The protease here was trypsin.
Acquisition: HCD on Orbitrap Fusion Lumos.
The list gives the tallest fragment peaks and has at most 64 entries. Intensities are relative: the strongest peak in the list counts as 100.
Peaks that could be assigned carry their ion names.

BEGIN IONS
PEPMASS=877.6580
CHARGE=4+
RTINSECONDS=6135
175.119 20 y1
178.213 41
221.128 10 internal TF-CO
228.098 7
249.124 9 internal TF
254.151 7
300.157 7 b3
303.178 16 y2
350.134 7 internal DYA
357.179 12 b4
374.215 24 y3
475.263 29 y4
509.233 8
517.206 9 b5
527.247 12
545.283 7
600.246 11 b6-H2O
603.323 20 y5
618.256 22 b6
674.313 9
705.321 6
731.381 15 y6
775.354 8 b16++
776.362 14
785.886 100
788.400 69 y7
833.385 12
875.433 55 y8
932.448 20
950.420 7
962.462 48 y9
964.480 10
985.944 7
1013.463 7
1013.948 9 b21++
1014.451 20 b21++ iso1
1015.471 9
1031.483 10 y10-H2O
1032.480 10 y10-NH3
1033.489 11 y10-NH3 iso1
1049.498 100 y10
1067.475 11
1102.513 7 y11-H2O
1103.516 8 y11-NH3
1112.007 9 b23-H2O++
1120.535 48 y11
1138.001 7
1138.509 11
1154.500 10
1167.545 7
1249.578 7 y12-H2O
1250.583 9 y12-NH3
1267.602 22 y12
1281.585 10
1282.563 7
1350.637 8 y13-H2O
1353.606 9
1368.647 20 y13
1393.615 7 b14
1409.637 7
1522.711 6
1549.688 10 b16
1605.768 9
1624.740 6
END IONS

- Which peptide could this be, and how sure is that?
  ADIGC[+57.0215]TPGSGKDYAGVFSDAGLTFASSSGQQTAQR
Est. probability: 99%

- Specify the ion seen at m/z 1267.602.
  m/z 1267.602 corresponds to y12, i.e. the last 12 residues (FASSSGQQTAQR), charge 1+.

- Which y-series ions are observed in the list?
  y1, y2, y3, y4, y5, y6, y7, y8, y9, y10, y11, y12 and y13.

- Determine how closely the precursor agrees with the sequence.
  The computed m/z is 877.6575; the error is therefore +0.6 ppm.